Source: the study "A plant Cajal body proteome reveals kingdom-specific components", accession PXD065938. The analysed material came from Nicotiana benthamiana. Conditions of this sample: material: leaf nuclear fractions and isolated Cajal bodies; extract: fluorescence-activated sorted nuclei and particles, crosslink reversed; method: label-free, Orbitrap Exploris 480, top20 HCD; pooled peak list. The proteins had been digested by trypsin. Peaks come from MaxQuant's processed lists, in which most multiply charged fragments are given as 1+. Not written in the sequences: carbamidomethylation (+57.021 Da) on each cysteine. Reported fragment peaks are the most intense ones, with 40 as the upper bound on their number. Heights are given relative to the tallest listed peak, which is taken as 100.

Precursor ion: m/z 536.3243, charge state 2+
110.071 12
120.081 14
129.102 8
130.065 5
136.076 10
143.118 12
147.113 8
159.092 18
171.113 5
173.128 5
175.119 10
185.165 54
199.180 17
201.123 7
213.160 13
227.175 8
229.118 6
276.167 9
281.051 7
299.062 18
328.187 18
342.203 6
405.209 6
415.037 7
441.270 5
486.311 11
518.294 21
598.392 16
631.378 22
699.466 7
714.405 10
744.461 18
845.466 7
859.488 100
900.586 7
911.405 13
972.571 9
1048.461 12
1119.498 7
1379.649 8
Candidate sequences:
* VIDLLLETR (very high, 99%)
Molecular formula: C48H86N12O15
Mass error: +0.5 ppm
Share of listed intensity explained: 59%
Bond coverage: 8 of 8
From protein: Uncharacterized protein LOC104238483 (LOC104238483, A0A1U7XW28)
Location: 78-86
Observed mass: 1070.634 Da
What each peak is: 175.119 -> y1+ | 276.167 -> y2+ | 405.209 -> y3+ | 518.294 -> y4+ | 631.378 -> y5+ | 744.461 -> y6+ | 859.488 -> y7+ | 972.571 -> y8+ | 213.160 -> b2+ | 328.187 -> b3+ | 441.270 -> b4+ | 185.165 -> a2+ | 199.180 -> LL-CO internal | 201.123 -> ID-CO internal | 227.175 -> LL internal | 229.118 -> ID internal | 342.203 -> IDL internal